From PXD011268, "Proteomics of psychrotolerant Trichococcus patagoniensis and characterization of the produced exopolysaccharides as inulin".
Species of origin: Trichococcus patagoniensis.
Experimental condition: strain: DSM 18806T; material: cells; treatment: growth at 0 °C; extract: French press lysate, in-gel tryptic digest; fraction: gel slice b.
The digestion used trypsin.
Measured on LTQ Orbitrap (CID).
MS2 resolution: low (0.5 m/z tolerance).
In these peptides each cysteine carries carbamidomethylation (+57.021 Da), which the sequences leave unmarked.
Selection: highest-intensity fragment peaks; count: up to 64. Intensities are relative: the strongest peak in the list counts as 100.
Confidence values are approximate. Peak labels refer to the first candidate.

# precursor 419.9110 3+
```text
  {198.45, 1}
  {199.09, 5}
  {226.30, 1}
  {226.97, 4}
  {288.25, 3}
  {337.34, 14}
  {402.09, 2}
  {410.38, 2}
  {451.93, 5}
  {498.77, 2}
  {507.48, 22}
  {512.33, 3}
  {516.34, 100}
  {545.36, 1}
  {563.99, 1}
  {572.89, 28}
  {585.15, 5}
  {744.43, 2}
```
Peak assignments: 199.09 is a2+; 226.97 is b2+; 288.25 is y2+; 337.34 is y5++; 451.93 is y7++; 507.48 is y8-H2O++; 516.34 is y8++; 572.89 is y9++; 585.15 is b5+
Proposed peptide: LIENDKKELR 0.99
PTMs: none
Formula: C54H96N16O18
Precursor error: +1.8 ppm
Explained intensity: 93%
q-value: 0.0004
Protein match: Protein translocase subunit SecA (secA, A0A2T5IMH3)
Order taken from the database: N4-D5, K6-E8, L9-R10